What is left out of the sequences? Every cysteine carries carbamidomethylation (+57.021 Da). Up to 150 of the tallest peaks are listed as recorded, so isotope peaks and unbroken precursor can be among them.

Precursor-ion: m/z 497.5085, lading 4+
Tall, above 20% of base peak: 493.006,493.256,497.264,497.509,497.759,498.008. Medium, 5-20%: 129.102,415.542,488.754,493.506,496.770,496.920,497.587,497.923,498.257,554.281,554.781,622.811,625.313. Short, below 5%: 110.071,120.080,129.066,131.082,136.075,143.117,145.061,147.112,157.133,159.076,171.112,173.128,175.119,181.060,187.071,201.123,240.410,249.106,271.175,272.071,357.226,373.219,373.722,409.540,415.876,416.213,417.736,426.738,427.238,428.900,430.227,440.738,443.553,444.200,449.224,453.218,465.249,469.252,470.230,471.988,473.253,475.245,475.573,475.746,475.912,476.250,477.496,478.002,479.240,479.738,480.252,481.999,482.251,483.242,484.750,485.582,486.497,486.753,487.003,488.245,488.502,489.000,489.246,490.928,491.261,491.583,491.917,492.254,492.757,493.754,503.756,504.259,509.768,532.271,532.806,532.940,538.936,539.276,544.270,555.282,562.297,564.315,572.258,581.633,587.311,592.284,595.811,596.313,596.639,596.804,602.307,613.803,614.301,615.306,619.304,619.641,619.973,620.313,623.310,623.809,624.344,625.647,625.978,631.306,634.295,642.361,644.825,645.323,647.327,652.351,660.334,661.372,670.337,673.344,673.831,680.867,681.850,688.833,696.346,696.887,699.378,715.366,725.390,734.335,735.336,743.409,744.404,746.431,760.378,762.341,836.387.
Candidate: LSRPSTTHTFRQSDTPR
ID confidence: 0.99
Could also be: none
Molecular formula: C83H135N29O28
Share of listed intensity explained: 69%
Cleavages seen: 12 of 16
Order not fixed by the main ion series: P4-T6, Q12-S13, T15-P16
Annotated peaks: Imm-H = 110.071; Imm-F = 120.080; a2 = 173.128; y1 = 175.119; b2 = 201.123; b3 = 357.226; y3 = 373.219; y10^3+ = 415.542; y10^3+ iso1 = 415.876; y10^3+ iso2 = 416.213; b11^3+ = 428.900; y7^2+ = 430.227; b8^2+ = 440.738; y11^3+ = 449.224; y4-18 = 470.230; b9-18^2+ = 482.251; y4 = 488.245; b9^2+ = 491.261; precursor-18^4+ = 493.006; precursor-17^4+ = 493.256; precursor-17^4+ iso1 = 493.506; precursor-17^4+ iso2 = 493.754; precursor^4+ = 497.509; precursor^4+ iso1 = 497.759; precursor^4+ iso2 = 498.008; precursor^4+ iso3 = 498.257; y8^2+ = 503.756; y8^2+ iso1 = 504.259; b14^3+ = 538.936; b14^3+ iso1 = 539.276; y14^3+ = 544.270; y9^2+ = 554.281; y9^2+ iso1 = 554.781; y9^2+ iso2 = 555.282; y15^3+ = 596.313; y10-18^2+ = 613.803; y10-17^2+ = 614.301; y10^2+ = 622.811; y10^2+ iso1 = 623.310; y10^2+ iso2 = 623.809; b6-18 = 624.344; y16^3+ = 625.313; y16^3+ iso1 = 625.647; y16^3+ iso2 = 625.978; b6 = 642.361; y11^2+ = 673.344; b7-18 = 725.390; b7 = 743.409

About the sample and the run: Sample details: run type: standard. Frag. method: HCD. Material: synthetic peptides.